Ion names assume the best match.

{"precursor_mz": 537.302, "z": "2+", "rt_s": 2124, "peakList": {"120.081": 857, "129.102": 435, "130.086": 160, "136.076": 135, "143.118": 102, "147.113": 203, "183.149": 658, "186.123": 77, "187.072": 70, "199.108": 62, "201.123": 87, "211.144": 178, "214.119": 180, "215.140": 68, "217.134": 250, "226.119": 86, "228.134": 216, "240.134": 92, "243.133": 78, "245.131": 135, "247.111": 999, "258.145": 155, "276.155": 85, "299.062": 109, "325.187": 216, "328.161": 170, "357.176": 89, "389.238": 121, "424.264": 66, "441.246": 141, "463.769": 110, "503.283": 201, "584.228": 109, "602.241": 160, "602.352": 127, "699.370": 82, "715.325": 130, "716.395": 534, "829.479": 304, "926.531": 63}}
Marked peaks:
m/z 120.081: immonium F
m/z 129.102: y1-H2O
m/z 130.086: y1-NH3
m/z 147.113: y1
m/z 183.149: int(PI-CO)
m/z 186.123: int(NV-CO)
m/z 211.144: int(PI)
m/z 214.119: int(NV)
m/z 215.140: int(LE-CO)
m/z 217.134: a2
m/z 228.134: int(IN)
m/z 243.133: int(LE)
m/z 245.131: b2
m/z 258.145: y2-H2O
m/z 276.155: y2
m/z 325.187: int(PIN)
m/z 328.161: int(NVN)
m/z 357.176: int(NLE)
m/z 389.238: y3
m/z 441.246: int(INVN)
m/z 463.769: y8^2
m/z 503.283: y4
m/z 602.352: y5
m/z 699.370: y6-NH3
m/z 716.395: y6
m/z 829.479: y7
m/z 926.531: y8
ID: FPINVNLEK (confidence 75%) or FPINVNIEK (confidence 25%)
These differ only by I and L, which have the same mass.

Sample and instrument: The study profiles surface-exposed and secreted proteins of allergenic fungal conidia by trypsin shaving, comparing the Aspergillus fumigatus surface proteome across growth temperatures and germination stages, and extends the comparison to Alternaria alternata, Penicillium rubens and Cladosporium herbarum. Recorded for this sample: organism: Alternaria alternata; material: resting conidia. Digestion: trypsin. The spectra were recorded on Q Exactive.